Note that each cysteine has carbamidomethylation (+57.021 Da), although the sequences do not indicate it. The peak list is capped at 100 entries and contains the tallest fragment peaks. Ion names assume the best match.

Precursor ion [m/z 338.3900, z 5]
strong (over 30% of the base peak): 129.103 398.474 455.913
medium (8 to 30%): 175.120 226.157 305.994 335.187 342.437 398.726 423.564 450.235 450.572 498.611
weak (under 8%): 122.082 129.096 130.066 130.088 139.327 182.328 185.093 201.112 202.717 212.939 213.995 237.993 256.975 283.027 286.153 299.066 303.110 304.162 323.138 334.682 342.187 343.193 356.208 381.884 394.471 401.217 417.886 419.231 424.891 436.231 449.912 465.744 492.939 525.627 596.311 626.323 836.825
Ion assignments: y1 (175.120), y2 (304.162), y3 (401.217), y3(2+) (201.112), y5(2+) (343.193), y6(2+) (436.231), y10(3+) (423.564), y11(3+) (455.913), y12(3+) (498.611), b9(3+) (335.187), y2-H2O (286.153), y5-NH3(2+) (334.682), y10-NH3(2+) (626.323), int. PS (185.093), int. PK (226.157)
Interpretation: PPKPSRGPWRQPER [98%]
Modifications: none
Intensity explained: 49%
Protein match: E3 ubiquitin-protein ligase RNF25 (RNF25, Q96BH1)
Taxon: Homo sapiens

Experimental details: The sample was prepared from Homo sapiens. Fragment ions were generated by HCD.